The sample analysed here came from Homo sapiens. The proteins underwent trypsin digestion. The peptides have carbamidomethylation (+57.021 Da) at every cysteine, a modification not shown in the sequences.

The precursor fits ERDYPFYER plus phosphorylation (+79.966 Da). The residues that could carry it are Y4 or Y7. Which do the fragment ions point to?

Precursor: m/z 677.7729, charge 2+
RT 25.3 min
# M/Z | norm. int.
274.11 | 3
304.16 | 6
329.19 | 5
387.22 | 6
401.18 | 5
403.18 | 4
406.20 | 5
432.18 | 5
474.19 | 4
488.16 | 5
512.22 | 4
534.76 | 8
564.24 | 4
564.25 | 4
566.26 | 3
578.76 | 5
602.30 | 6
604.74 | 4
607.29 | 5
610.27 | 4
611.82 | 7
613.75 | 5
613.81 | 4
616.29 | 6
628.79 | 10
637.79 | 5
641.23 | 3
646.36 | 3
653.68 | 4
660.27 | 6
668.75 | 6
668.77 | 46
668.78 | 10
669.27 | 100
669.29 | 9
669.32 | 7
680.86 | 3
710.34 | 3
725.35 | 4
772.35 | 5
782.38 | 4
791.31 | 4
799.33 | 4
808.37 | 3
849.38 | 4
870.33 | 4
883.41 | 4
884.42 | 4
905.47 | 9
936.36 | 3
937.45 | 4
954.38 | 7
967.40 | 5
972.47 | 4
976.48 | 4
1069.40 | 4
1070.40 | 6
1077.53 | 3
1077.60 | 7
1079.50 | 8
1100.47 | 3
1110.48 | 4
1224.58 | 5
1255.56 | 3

With the modification on Y7 there is a fit to b_4 at 564.24, y_5 at 791.31 and b_6 at 808.37; with it on Y4 there is not. Localized to Y7: ERDYPFY(+79.97)ER.

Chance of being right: 90%
Explained peaks: 304.16 = y_2, 791.31 = y_5, 954.38 = y_6, 1069.40 = y_7, 401.18 = b_3, 564.24 = b_4, 808.37 = b_6, 936.36 = y_6-18, 604.74 = y_8-17(2+), 274.11 = b_4-17(2+), 628.79 = precursor-98(2+), 668.77 = precursor-18(2+), 669.27 = precursor-17(2+), 488.16 = int. PFY(+79.97)